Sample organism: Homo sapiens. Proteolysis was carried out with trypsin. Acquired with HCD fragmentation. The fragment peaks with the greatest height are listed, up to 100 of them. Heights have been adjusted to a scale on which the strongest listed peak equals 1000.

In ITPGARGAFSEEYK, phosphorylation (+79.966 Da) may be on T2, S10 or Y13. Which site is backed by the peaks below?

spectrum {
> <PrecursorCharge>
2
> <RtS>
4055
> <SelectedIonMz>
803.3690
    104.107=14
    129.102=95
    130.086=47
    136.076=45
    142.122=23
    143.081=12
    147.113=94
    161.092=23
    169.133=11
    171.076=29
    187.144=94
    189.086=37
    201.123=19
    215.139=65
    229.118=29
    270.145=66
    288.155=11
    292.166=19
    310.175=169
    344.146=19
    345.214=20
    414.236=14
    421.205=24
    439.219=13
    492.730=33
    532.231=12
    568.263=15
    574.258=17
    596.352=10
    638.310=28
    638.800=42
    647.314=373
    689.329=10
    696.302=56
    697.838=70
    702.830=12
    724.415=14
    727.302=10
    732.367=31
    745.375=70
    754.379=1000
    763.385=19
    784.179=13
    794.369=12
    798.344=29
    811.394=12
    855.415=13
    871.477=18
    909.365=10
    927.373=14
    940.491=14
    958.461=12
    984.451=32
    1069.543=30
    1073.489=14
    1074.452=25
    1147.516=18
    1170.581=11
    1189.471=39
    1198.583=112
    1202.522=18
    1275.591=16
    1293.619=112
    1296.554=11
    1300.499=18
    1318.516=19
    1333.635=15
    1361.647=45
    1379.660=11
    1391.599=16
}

The modified site is S10, giving ITPGARGAFS(ph)EEYK. Localization to S10 is in line with y2+ at 310.175, y3+ at 439.219 and y4+ at 568.263; localization to Y13 is not. S10 fits b2+ at 215.139, y12++ at 696.302 and b9+ at 871.477; the alternative, T2, fails to.

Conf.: 99%
Peaks accounted for:
754.379	precursor-H3PO4++
647.314	y12-H3PO4++
310.175	y2+
1198.583	b12-H3PO4+
1293.619	y12-H3PO4+
129.102	y1-H2O+
187.144	a2+
147.113	y1+
697.838	y13-H3PO4++
215.139	b2+
696.302	y12++
130.086	y1-NH3+
1361.647	b13-H3PO4+
136.076	imm(Y)
1069.543	b11-H3PO4+
421.205	y3-H2O+
292.166	y2-H2O+
871.477	b9+
1391.599	y12+
568.263	y4+
940.491	b10-H3PO4+
724.415	b8+
439.219	y3+
794.369	precursor-H2O++
1296.554	b12+
596.352	b6+